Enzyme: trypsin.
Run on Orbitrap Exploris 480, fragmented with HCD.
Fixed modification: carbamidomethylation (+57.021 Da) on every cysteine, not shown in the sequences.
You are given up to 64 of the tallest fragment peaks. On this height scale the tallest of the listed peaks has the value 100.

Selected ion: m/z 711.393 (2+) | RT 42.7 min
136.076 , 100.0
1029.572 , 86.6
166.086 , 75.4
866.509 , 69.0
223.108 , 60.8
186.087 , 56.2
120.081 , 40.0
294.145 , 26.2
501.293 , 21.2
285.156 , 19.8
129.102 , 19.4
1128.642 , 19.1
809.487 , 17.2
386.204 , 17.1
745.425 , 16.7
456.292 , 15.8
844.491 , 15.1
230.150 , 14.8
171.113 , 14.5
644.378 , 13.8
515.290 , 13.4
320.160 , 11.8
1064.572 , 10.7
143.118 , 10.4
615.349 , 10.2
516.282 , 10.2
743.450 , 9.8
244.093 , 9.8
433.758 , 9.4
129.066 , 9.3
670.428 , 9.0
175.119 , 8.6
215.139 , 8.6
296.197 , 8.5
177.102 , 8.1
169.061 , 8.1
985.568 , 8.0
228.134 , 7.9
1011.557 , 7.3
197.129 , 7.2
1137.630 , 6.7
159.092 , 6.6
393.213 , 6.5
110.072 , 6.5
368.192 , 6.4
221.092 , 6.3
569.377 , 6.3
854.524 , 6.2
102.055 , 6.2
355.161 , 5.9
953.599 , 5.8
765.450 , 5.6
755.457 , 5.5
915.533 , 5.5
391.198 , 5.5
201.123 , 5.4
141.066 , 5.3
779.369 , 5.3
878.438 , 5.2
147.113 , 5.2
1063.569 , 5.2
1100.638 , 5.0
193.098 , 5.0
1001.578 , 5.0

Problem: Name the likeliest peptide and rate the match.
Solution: {"ANVTKPVVGYVAGF": "confident, 99%"}

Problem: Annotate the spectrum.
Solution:
m/z 166.09: y1+
m/z 223.11: y2+
m/z 294.15: y3+
m/z 393.21: y4+
m/z 1137.63: y11+
m/z 186.09: b2+
m/z 285.16: b3+
m/z 386.20: b4+
m/z 809.49: b8+
m/z 866.51: b9+
m/z 433.76: b9++
m/z 1029.57: b10+
m/z 515.29: b10++
m/z 1128.64: b11+
m/z 169.06: b2-NH3+
m/z 368.19: b4-H2O+
m/z 1011.56: b10-H2O+
m/z 1001.58: a10+
m/z 129.07: internal-AG
m/z 143.12: internal-VA-CO
m/z 171.11: internal-VA
m/z 193.10: internal-GY-CO
m/z 197.13: internal-PV
m/z 201.12: internal-VT
m/z 221.09: internal-GY
m/z 228.13: internal-VAG
m/z 230.15: internal-TK
m/z 296.20: internal-PVV
m/z 320.16: internal-VGY
m/z 391.20: internal-GYVA
m/z 516.28: internal-PVVGY
m/z 615.35: internal-PVVGYV
m/z 120.08: imm(F)
m/z 136.08: imm(Y)

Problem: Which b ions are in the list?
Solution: b2, b3, b4, b8, b9, b10 and b11.

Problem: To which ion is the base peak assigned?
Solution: m/z 136.076 corresponds to imm(Y), i.e. the immonium ion of tyrosine.